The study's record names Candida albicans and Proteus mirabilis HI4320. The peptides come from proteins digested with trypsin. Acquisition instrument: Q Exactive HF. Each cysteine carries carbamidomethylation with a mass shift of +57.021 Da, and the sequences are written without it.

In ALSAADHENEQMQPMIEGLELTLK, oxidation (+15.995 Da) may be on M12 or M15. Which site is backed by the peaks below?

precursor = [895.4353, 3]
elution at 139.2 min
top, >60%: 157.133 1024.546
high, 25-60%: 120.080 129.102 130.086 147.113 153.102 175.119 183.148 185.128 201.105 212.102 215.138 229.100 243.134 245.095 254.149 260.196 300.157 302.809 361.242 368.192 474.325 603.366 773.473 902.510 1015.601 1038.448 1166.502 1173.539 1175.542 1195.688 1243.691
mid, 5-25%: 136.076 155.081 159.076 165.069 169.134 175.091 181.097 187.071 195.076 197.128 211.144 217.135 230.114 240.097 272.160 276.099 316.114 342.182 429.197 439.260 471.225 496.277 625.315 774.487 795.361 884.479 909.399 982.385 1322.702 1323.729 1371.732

Modification at M12 explains y11 at 1243.691 and y12 at 1371.732; modification at M15 does not. The modification is on M12: ALSAADHENEQM[+15.9949]QPMIEGLELTLK.

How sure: 99%
Fragment annotation: 129.102: y1-H2O, 130.086: y1-NH3, 147.113: y1, 157.133: a2, 185.128: b2, 212.102: internal-SAA-H2O, 230.114: internal-SAA, 254.149: b3-H2O, 260.196: y2, 272.160: b3, 300.157: internal-IEG, 342.182: internal-PMI, 361.242: y3, 429.197: internal-EGLE, 471.225: internal-PMIE, 474.325: y4, 603.366: y5, 773.473: y7, 795.361: b8, 902.510: y8, 909.399: b9, 1015.601: y9, 1038.448: b10, 1166.502: b11, 1243.691: y11, 1371.732: y12